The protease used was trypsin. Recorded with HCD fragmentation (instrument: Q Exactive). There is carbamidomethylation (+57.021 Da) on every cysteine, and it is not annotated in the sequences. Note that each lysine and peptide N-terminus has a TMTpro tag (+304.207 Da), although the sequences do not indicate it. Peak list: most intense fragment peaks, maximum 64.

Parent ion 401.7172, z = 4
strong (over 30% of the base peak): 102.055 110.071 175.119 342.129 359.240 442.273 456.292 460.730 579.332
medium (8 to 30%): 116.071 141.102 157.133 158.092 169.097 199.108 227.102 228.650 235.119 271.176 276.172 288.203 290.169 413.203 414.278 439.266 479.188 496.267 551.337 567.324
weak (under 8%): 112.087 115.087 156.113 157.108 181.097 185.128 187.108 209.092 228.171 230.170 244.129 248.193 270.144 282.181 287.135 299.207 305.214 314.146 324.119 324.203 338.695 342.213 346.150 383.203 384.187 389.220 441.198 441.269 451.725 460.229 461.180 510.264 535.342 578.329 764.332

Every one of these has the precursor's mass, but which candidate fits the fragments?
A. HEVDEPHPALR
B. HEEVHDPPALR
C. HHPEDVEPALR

HHPEDVEPALR, choice C. Ion matches (b and y): 6 for A, 6 for B and 11 for C.

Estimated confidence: secure, 99%
Fragment assignments: 456.292 -> y4, 442.273 -> b1, 175.119 -> y1, 460.730 -> b5(2+), 342.129 -> PED internal, 579.332 -> b2, 102.055 -> imm. E, 110.071 -> imm. H, 359.240 -> y3, 551.337 -> a2, 414.278 -> a1, 290.169 -> b2(2+), 288.203 -> y2, 169.097 -> PA internal, 228.650 -> y4(2+), 227.102 -> PE internal, 199.108 -> PE-28 internal, 158.092 -> y1-17, 141.102 -> PA-28 internal, 271.176 -> y2-17, 157.133 -> AL-28 internal, 567.324 -> y5-18, 439.266 -> y4-17, 235.119 -> HP internal, 479.188 -> HPED internal, 305.214 -> tag ion, 510.264 -> b6(2+), 185.128 -> AL internal, 342.213 -> y3-17, 282.181 -> PAL internal, 112.087 -> imm. R-17, 441.198 -> PEDV internal, 338.695 -> b3(2+), 209.092 -> PE-18 internal, 451.725 -> b5-18(2+), 157.108 -> y1-18, 324.119 -> PED-18 internal